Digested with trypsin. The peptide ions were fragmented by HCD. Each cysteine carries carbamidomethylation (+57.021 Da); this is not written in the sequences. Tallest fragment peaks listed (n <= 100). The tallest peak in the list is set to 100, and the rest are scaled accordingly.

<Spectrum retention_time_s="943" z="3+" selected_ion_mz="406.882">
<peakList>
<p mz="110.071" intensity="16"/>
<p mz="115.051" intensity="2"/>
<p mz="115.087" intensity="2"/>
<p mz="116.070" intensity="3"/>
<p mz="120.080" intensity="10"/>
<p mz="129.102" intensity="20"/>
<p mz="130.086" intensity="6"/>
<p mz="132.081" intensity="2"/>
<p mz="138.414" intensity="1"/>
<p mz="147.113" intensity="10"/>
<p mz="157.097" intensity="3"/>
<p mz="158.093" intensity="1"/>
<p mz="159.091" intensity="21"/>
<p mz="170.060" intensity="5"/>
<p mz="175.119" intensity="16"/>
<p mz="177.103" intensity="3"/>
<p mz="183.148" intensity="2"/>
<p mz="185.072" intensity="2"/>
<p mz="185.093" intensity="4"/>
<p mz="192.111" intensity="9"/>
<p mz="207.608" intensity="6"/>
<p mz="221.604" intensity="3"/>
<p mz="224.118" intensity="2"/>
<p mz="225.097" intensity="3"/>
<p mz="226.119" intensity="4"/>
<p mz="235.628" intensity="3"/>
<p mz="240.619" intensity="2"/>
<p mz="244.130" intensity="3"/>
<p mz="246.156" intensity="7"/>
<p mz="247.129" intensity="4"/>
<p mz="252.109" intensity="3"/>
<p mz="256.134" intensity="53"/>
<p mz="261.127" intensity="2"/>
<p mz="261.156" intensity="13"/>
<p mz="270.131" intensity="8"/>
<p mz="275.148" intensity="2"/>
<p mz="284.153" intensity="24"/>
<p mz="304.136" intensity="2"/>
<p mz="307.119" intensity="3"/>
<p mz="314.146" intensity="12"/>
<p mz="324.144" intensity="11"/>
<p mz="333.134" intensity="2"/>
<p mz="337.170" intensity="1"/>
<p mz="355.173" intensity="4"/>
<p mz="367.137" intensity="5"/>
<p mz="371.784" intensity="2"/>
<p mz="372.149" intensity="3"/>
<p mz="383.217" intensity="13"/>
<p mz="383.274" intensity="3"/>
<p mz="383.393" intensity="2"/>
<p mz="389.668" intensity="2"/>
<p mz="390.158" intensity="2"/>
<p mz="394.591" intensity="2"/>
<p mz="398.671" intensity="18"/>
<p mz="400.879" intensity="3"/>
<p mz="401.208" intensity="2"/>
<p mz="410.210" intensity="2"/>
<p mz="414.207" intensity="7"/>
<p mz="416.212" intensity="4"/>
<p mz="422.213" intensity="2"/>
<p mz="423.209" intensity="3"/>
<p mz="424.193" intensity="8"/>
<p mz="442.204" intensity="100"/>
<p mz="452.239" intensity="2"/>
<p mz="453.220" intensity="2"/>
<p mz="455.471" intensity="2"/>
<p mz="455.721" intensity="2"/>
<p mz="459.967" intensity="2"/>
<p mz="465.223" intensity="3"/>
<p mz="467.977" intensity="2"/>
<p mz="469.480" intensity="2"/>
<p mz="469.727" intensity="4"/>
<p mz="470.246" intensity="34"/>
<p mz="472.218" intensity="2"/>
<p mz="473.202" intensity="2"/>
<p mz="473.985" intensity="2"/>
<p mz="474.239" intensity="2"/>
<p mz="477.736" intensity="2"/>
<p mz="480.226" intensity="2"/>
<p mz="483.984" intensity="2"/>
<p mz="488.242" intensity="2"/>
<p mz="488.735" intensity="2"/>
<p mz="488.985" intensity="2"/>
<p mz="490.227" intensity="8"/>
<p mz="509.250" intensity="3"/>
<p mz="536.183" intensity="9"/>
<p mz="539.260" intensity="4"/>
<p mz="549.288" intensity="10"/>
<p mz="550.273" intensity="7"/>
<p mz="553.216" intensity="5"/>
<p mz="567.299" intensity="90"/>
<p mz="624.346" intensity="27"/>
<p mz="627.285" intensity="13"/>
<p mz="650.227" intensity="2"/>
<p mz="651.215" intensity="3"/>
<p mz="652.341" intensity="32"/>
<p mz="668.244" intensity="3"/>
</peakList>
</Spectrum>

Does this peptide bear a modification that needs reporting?
Yes, it bears cyclisation to pyroglutamate on the N-terminus.

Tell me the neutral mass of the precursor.
From (m/z − 1.00728) × 3 we get 1217.624 Da.

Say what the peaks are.
- y1 +R, 175.12
- y2 +A, 246.16
- y3 +H, 383.22
- y3^2+, 192.11
- y4 +S, 470.25
- y4^2+, 235.63
- y5 +P, 567.30
- y5^2+, 284.15
- b3 +[-17.0265]-QSR, 355.17
- b4 +S, 442.20
- b4^2+, 221.60
- b5 +P, 539.26
- b5^2+, 270.13
- b6 +L, 652.34
- y1-NH3, 158.09
- y4-H2O, 452.24
- y4-NH3, 453.22
- y5-H2O, 549.29
- y5-NH3, 550.27
- y5-H2O^2+, 275.15
- b4-H2O, 424.19
- b5-H2O^2+, 261.13
- a4, 414.21
- a6, 624.35
- precursor-H2O^3+, 400.88
- precursor-NH3^3+, 401.21
- int(SP-CO), 157.10
- int(SP), 185.09
- int(SH), 225.10
- imm H, 110.07

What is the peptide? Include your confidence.
[-17.0265]-QSRSPLPSHAR, confident

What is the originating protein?
Isoform 4 of Myelin basic protein (Mbp, P04370-4, Mus musculus), residues 63 to 73.

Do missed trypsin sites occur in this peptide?
1, on the C-terminal side of R3.

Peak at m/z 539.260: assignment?
Peak m/z 539.260 -> b5: the first 5 residues (QSRSP), charge 1+.

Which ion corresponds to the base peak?
The peak at m/z 442.204 is the ion b4, which here means the first 4 residues (QSRS), charge 1+.